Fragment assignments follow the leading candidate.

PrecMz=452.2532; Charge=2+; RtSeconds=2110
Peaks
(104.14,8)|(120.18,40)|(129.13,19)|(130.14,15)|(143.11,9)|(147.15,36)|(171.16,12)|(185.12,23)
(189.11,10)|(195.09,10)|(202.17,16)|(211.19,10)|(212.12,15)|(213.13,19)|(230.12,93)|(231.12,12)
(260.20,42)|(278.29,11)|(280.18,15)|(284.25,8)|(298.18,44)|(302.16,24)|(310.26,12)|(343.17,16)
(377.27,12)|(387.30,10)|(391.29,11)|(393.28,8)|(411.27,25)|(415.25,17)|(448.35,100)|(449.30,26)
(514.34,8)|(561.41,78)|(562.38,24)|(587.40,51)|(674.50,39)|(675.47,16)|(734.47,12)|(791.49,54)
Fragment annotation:
| m/z | ion |
|---|---|
| 147.15 | y1 |
| 260.20 | y2 |
| 391.29 | y3 |
| 448.35 | y4 |
| 561.41 | y5 |
| 674.50 | y6 |
| 230.12 | b2 |
| 343.17 | b3 |
| 129.13 | y1-H2O |
| 212.12 | b2-H2O |
| 213.13 | b2-NH3 |
| 202.17 | a2 |
| 104.14 | imm. M |
| 449.30 | y4 isotope |
| 562.38 | y5 isotope |
| 675.47 | y6 isotope |
Candidates, best first:
1. DNLLGMLK | 0.99
Modifications: none
Mass error: +2.6 ppm
Bond coverage: 6 of 7
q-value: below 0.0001
Organism: Nitrosopumilus maritimus
Precursor neutral mass: 902.492 Da
Order not shown by the fragments: D1-N2

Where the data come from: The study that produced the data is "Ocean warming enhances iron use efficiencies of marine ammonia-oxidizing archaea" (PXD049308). Organism(s): Nitrosopumilus maritimus SCM1. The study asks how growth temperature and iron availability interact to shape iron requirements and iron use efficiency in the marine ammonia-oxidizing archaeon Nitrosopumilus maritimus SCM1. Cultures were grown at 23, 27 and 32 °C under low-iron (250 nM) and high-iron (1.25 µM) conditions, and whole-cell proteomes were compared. Experimental condition: strain: SCM1; material: whole cells; medium: trace metal clean medium with 1 mM ammonia. The enzyme used for digestion was trypsin. Measurements were performed with Orbitrap Fusion as the instrument. Fragments were measured at unit resolution, so match them within 0.5 m/z.